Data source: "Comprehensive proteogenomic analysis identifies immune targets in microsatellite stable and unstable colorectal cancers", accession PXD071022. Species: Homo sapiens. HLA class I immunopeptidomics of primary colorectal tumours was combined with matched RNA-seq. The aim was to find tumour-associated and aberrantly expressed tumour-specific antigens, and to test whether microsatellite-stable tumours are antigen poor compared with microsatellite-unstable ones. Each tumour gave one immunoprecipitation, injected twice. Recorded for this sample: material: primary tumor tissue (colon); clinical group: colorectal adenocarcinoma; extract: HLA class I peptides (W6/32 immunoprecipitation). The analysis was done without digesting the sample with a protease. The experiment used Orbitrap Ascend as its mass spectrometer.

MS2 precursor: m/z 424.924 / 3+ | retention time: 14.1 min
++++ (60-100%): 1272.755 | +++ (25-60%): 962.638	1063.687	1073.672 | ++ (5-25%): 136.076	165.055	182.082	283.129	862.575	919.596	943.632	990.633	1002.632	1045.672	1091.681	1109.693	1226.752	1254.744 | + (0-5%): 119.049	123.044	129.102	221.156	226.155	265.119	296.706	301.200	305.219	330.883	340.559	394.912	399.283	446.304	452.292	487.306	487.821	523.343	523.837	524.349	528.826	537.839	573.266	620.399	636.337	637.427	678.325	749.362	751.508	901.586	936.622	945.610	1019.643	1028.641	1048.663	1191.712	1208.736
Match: RKRPVPKGATY
Probability correct: 99%
Alternative assignments: none
Chemical formula: C57H97N19O14 | Monoisotopic mass: 1271.7462 Da | Bonds covered: 6 of 10 | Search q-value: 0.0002 | Observed mass: 1271.750 Da
Explained peaks:
- 136.08: imm. Y
- 182.08: y1
- 221.16: b3^2
- 265.12: y2-H2O
- 283.13: y2
- 487.31: b9-NH3^2
- 620.40: b5-NH3
- 636.34: y6
- 637.43: b5
- 862.58: b7
- 901.59: b8-H2O
- 919.60: b8
- 962.64: a9
- 990.63: b9
- 1063.69: a10
- 1073.67: b10-H2O
- 1091.68: b10
- 1272.76: parent